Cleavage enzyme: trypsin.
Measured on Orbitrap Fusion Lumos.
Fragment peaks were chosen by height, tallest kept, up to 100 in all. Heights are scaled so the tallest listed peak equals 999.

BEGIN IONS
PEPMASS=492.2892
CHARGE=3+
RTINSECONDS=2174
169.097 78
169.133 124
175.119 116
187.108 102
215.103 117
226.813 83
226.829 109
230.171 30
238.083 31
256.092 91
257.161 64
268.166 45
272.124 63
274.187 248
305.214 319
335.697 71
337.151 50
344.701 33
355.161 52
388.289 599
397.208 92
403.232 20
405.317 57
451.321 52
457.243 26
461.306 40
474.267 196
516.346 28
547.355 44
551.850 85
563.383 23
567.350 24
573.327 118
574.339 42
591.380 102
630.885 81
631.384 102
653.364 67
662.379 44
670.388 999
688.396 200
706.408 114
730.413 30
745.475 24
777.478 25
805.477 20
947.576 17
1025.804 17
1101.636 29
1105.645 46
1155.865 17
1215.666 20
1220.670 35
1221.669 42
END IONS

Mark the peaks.
y1: 175.12
a2: 187.11
b2: 215.10
y2-NH3: 257.16
int(PVA): 268.17
b3: 272.12
y2: 274.19
tag ion: 305.21
y6++: 335.70
b4-H2O: 355.16
int(PVAE): 397.21
y3: 403.23
y4-NH3: 457.24
y4: 474.27
y7++: 551.85
int(GTK(+304.21)): 591.38
y9++: 630.89
y9++ 13C: 631.38
y6-NH3: 653.36
y6: 670.39
y10++: 688.40
int(DGTK(+304.21)): 706.41
a5: 777.48
b5: 805.48

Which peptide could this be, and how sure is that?
VDGTK(+304.21)PVAEVR (high, 99%)